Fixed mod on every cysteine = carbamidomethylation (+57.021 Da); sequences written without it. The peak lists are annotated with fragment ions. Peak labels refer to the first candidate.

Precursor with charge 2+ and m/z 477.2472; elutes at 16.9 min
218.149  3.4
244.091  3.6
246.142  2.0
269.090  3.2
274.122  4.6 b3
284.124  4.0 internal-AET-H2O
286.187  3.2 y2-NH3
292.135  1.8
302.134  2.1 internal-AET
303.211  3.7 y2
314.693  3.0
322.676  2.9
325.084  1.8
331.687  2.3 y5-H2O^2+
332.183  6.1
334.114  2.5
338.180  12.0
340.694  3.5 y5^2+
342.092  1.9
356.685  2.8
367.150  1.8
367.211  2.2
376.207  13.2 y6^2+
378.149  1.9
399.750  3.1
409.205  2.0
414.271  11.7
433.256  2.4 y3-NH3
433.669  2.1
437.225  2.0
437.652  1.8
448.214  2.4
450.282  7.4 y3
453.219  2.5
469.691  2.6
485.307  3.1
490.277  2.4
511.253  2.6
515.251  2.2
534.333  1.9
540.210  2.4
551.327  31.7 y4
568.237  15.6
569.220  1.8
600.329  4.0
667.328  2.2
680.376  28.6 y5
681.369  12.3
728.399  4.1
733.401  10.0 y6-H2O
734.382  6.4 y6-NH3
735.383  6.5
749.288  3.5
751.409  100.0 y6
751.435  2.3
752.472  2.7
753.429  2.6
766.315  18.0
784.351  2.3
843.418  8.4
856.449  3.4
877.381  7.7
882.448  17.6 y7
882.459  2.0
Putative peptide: AMAETFKR - confident
PTMs: none
Elemental formula: C41H68N12O12S
Calculated monoisotopic mass: 952.4800 Da
Mass error: -0.2 ppm
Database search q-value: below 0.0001
Organism: Caulobacter vibrioides

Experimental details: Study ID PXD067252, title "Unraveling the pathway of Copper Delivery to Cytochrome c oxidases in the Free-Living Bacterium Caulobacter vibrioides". Source organism: Caulobacter vibrioides NA1000. Sample details: strain: NA1000; material: whole cells. The digesting enzyme was trypsin. Source instrument: timsTOF Pro.